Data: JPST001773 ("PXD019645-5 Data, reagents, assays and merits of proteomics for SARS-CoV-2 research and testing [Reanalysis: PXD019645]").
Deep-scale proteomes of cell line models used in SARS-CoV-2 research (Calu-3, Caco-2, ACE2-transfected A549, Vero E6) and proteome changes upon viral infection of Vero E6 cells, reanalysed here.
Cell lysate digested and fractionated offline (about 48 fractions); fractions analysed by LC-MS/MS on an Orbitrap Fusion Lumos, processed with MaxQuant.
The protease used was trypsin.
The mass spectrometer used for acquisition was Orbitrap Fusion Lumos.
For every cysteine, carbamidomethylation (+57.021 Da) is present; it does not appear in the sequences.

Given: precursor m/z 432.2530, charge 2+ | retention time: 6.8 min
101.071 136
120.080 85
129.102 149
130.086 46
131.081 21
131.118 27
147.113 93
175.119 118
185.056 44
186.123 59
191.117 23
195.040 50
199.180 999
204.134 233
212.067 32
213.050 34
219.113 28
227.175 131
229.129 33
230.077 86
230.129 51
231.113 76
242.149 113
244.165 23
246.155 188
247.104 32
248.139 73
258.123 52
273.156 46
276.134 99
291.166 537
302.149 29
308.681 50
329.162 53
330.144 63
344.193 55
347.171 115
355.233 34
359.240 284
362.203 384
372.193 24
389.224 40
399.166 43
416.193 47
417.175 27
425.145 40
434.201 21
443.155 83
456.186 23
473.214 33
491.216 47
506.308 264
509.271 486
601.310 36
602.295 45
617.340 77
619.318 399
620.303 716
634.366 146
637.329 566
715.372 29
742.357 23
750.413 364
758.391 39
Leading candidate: IIQFASGK
Conf.: high
Next best: none
Elemental formula: C40H66N10O11; Calculated monoisotopic mass: 862.4913 Da; Matched intensity: 71%; Backbone bonds with an ion: 7 of 7; Precursor neutral mass: 862.491 Da; Order taken from the database: none
Peaks accounted for: 101.071 is Imm-Q | 120.080 is Imm-F | 129.102 is y1-18 | 130.086 is y1-17 | 147.113 is y1 | 186.123 is y2-18 | 191.117 is FA-28 internal | 199.180 is a2 | 204.134 is y2 | 219.113 is FA internal | 227.175 is b2 | 242.149 is IQ internal | 248.139 is QF-28 internal | 273.156 is y3-18 | 276.134 is QF internal | 291.166 is y3 | 344.193 is y4-18 | 347.171 is QFA internal | 355.233 is b3 | 362.203 is y4 | 434.201 is QFAS internal | 509.271 is y5 | 619.318 is y6-18 | 620.303 is y6-17 | 637.329 is y6 | 750.413 is y7